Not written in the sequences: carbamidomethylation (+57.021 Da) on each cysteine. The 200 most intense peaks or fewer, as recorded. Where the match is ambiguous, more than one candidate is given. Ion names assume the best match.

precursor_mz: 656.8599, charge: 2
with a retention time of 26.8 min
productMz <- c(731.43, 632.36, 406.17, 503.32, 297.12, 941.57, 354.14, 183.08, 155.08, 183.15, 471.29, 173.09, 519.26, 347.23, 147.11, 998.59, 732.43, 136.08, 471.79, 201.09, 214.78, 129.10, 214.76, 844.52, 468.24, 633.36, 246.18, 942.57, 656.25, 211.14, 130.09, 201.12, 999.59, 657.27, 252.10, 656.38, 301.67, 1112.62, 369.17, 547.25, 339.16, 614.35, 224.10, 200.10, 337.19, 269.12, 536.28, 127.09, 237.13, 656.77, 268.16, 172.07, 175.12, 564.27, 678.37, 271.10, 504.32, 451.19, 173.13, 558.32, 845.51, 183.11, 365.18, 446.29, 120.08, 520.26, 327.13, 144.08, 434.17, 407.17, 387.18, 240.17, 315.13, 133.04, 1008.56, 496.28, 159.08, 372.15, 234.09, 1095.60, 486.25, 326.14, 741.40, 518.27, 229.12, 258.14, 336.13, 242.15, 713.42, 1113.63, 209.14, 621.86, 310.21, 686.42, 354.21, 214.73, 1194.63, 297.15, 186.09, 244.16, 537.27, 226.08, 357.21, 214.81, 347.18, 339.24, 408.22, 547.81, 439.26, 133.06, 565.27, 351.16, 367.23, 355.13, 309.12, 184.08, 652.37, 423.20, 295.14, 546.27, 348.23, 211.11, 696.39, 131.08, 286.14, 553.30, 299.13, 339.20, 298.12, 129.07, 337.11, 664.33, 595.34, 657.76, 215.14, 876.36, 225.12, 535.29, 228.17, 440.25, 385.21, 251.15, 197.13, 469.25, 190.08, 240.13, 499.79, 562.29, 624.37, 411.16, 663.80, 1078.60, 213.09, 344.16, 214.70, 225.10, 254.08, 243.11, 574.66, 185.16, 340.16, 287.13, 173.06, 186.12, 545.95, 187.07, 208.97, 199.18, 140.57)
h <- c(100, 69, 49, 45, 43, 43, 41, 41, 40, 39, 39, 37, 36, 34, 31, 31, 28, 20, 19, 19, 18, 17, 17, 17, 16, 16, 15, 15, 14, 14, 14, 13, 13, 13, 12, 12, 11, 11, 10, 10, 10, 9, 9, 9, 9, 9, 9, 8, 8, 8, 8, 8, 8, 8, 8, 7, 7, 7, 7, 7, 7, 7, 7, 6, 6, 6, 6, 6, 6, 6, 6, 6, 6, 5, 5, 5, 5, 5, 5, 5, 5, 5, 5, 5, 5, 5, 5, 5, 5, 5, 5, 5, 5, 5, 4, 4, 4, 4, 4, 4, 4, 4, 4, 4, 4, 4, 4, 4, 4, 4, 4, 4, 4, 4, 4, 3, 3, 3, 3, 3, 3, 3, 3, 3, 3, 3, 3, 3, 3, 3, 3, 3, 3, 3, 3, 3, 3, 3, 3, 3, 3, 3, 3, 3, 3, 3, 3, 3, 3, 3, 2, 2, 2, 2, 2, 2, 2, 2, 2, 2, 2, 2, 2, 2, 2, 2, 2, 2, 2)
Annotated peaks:
147.11: y1 +K
246.18: y2 +V
347.23: y3 +T
446.29: y4 +V
503.32: y5 +G
632.36: y6 +E
731.43: y7 +V
844.52: y8 +I
941.57: y9 +P
471.29: y9++
998.59: y10 +G
499.79: y10++
1112.62: y11 +N
201.09: b2 +EA
315.13: b3 +N
372.15: b4 +G
129.10: y1-H2O
130.09: y1-NH3
228.17: y2-H2O
614.35: y6-H2O
713.42: y7-H2O
357.21: y7-H2O++
1095.60: y11-NH3
547.81: y11-H2O++
183.08: b2-H2O
297.12: b3-H2O
354.14: b4-H2O
451.19: b5-H2O
564.27: b6-H2O
664.33: b7-NH3
173.09: a2
287.13: a3
344.16: a4
127.09: internal-GP-CO
144.08: internal-NG-CO
155.08: internal-GP
159.08: internal-EG-CO
172.07: internal-NG
173.13: internal-VT-CO
183.11: internal-VT-H2O
183.15: internal-PI-CO
186.09: internal-AN
187.07: internal-EG
201.12: internal-VT
211.11: internal-VE-H2O
211.14: internal-PI
229.12: internal-VE
240.13: internal-GVT-H2O
243.11: internal-ANG
258.14: internal-GVT
268.16: internal-GPI
269.12: internal-NGP
286.14: internal-VEG
310.21: internal-PIV
340.16: internal-ANGP
367.23: internal-GPIV
385.21: internal-VEGV
387.18: internal-EGVT
439.26: internal-PIVE
496.28: internal-PIVEG
595.34: internal-PIVEGV
184.08: b2-H2O M+1
298.12: b3-H2O M+1
348.23: y3 M+1
471.79: y9++ M+1
504.32: y5 M+1
633.36: y6 M+1
732.43: y7 M+1
942.57: y9 M+1
999.59: y10 M+1
1113.63: y11 M+1
Proposed peptides:
- EANGPIVEGVTVK (very high)
PTMs: none; Precursor error: +1.4 ppm; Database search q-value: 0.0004; Stretches of unproven order: E1-A2

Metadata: Digestion was done with trypsin. Fragmentation by HCD; spectra measured on Q Exactive HF.